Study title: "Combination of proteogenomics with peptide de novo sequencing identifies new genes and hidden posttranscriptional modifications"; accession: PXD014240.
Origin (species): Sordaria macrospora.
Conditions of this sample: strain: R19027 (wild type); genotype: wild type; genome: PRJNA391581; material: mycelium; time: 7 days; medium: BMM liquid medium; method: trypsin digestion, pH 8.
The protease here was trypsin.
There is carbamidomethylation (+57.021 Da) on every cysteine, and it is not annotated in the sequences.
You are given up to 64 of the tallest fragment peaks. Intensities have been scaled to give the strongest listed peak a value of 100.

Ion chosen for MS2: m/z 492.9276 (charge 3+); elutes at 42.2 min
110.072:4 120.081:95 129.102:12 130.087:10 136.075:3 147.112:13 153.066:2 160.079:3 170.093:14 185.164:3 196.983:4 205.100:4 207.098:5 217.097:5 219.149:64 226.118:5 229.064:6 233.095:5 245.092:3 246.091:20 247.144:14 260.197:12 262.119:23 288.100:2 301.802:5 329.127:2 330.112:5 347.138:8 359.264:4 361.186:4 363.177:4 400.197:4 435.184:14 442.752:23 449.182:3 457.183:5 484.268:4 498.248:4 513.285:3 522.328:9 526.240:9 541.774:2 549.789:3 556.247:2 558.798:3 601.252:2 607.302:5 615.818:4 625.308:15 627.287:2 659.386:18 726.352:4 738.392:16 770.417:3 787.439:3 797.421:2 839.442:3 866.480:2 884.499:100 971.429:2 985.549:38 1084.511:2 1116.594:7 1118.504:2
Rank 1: VFNMTPQHYVLK
Estimated confidence: secure, 99%
Other possibilities: none
Formula: C69H105N17O17S; Precursor error: +1.0 ppm; Bond coverage: 10 of 11; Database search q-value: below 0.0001; Protein match: DUF1993 domain-containing protein (SMACR_03562, A0A8S9A592); Organism: Sordaria macrospora; Order not fixed by the main ion series: V1-F2
Explained peaks: 147.112: y1, 260.197: y2, 359.264: y3, 522.328: y4, 659.386: y5, 787.439: y6, 884.499: y7, 442.752: y7^2+, 985.549: y8, 1116.594: y9, 558.798: y9^2+, 615.818: y10^2+, 247.144: b2, 361.186: b3, 1118.504: b9, 129.102: y1-H2O, 130.087: y1-NH3, 770.417: y6-NH3, 484.268: y8-H2O^2+, 549.789: y9-H2O^2+, 607.302: y10-NH3^2+, 219.149: a2, 205.100: int(MT-CO), 226.118: int(PQ), 233.095: int(MT), 246.091: int(NM), 262.119: int(FN), 329.127: int(NMT-H2O), 347.138: int(NMT), 363.177: int(PQH), 400.197: int(HYV), 513.285: int(HYVL), 526.240: int(PQHY), 625.308: int(PQHYV), 738.392: int(PQHYVL), 110.072: immonium H, 120.081: immonium F, 136.075: immonium Y